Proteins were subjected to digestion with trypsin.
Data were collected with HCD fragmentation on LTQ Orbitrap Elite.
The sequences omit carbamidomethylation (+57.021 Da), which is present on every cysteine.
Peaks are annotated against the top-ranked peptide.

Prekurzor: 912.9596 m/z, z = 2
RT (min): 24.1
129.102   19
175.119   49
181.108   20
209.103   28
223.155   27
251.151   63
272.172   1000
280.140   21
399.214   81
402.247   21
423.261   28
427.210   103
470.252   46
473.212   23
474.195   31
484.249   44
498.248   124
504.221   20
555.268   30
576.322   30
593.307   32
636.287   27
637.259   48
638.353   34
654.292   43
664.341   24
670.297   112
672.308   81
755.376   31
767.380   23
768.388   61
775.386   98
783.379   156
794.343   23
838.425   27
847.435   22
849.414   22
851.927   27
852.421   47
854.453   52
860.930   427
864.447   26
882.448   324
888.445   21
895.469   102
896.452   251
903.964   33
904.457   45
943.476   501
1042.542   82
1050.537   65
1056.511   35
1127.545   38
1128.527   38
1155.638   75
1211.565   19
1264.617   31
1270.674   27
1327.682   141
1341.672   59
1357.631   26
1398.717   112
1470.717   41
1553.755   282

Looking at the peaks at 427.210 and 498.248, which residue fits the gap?
The residue matching the gap of 71.038 is alanine (A), residue mass 71.037.

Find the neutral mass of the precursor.
Neutral mass: 1823.905 Da; formula: (m/z − 1.00728) × 2.

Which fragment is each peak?
y(1) +R = 175.119 | y(2) +P = 272.172 | y(4) +PD = 484.249 | y(7) +PGH = 775.386 | y(9) +PA = 943.476 | y(10) +V = 1042.542 | y(11) +L = 1155.638 | y(13) +GD = 1327.682 | y(13)^2 = 664.341 | y(14) +A = 1398.717 | y(15)^2 +H = 768.388 | b(4) = 427.210 | b(5) +A = 498.248 | b(6) +G = 555.268 | b(7) +D = 670.297 | b(8) +L = 783.379 | b(9) +V = 882.448 | b(11) +PA = 1050.537 | b(14) +PGH = 1341.672 | b(16) +PD = 1553.755 | b(9)-18 = 864.447 | a(4) = 399.214 | a(5) = 470.252 | a(9) = 854.453 | parent-18^2 = 903.964 | parent-17^2 = 904.457 | internal AH-28 = 181.108 | internal AH = 209.103 | internal AAH = 280.140 | internal PGHPD = 504.221

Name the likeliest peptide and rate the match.
FAAHAGDLVPAPGHPDPR
Estimated confidence: confident, 99%

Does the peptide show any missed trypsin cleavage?
Count: 0.

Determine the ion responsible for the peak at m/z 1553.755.
mz=1553.755; ion=b(16); description=the first 16 residues (FAAHAGDLVPAPGHPD), charge 1+

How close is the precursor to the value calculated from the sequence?
The calculated m/z comes out at 912.9606, for an error of -1.1 ppm.